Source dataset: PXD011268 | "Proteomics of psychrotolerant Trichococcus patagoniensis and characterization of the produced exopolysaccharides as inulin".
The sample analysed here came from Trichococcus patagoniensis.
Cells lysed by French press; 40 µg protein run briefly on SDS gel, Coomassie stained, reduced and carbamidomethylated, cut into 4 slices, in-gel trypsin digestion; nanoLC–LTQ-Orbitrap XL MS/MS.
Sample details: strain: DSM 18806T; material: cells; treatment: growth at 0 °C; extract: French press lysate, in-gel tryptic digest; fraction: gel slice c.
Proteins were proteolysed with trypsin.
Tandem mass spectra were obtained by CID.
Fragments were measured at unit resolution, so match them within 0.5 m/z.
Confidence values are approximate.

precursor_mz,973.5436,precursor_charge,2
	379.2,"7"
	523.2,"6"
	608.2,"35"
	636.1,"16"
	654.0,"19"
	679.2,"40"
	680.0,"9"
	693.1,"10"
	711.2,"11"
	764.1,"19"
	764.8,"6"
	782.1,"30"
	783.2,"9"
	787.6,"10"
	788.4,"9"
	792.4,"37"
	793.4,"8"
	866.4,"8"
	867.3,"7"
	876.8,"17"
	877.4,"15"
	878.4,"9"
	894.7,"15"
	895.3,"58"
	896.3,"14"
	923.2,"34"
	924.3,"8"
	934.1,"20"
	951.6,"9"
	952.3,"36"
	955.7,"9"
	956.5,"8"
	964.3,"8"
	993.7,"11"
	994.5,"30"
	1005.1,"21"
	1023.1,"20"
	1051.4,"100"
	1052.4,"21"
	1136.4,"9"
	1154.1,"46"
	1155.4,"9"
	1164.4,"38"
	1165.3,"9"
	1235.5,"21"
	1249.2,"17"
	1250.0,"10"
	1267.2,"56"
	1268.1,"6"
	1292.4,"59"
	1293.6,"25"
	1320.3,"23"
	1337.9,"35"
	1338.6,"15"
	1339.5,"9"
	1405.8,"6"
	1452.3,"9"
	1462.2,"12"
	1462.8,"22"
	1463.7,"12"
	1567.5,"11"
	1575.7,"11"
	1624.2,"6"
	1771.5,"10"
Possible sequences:
* TLGVIGLGAIGAMLANDGFR | 90%
Calculated monoisotopic mass: 1945.0455 Da
Precursor mass error: +13.9 ppm
Intensity explained: 61%
Bonds covered: 14 of 19
Source protein: D-3-phosphoglycerate dehydrogenase (C8U37_105167, A0A2T5IN82)
Neutral mass: 1945.073 Da
Peak labels: 379.2 [y3] | 523.2 [b6-H2O] | 608.2 [y5] | 679.2 [y6] | 680.0 [y6 13C] | 693.1 [b8-H2O] | 711.2 [b8] | 782.1 [b9] | 783.2 [b9 13C] | 792.4 [y7] | 793.4 [y7 13C] | 866.4 [y18++] | 877.4 [b10-H2O] | 878.4 [b10-H2O 13C] | 895.3 [b10] | 896.3 [b10 13C] | 923.2 [y8] | 924.3 [y8 13C] | 952.3 [b11] | 964.3 [precursor-H2O++] | 994.5 [y9] | 1051.4 [y10] | 1052.4 [y10 13C] | 1164.4 [y11] | 1165.3 [y11 13C] | 1235.5 [y12] | 1292.4 [y13] | 1338.6 [b15] | 1339.5 [b15 13C] | 1405.8 [y14] | 1462.8 [y15] | 1463.7 [y15 13C] | 1567.5 [b17] | 1575.7 [y16]